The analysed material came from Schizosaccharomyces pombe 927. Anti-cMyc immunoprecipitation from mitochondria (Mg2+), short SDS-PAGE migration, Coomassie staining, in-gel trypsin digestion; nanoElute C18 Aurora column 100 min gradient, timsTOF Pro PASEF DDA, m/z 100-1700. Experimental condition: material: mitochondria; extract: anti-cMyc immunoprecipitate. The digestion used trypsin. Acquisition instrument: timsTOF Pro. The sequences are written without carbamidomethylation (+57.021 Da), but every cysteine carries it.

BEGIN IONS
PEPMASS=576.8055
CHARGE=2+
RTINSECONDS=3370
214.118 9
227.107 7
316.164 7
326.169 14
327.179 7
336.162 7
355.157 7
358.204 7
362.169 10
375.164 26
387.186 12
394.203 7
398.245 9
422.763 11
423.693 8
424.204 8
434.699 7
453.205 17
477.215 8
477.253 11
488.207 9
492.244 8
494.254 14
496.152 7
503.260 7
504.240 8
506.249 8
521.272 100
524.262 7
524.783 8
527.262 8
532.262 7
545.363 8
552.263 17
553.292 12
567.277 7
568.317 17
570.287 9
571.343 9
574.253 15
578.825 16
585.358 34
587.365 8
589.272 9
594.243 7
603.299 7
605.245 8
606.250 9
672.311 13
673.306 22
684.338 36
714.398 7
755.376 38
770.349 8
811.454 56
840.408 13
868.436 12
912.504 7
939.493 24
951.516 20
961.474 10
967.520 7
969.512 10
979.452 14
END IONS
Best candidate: NVAIAYPNYK
Certainty: 0.90
Error: -0.9 ppm | Share of listed intensity explained: 26% | Bonds covered: 4 of 9 | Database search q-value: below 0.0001 | Organism: Schizosaccharomyces pombe | Observed mass: 1151.596 Da | Residues the ladder does not order: N1-V2, A3-I4, P7-K10
Explained peaks: y4 (521.272) | y5 (684.338) | y6 (755.376) | y8 (939.493) | b2 (214.118) | b4 (398.245) | y4-H2O (503.260) | y4-NH3 (504.240)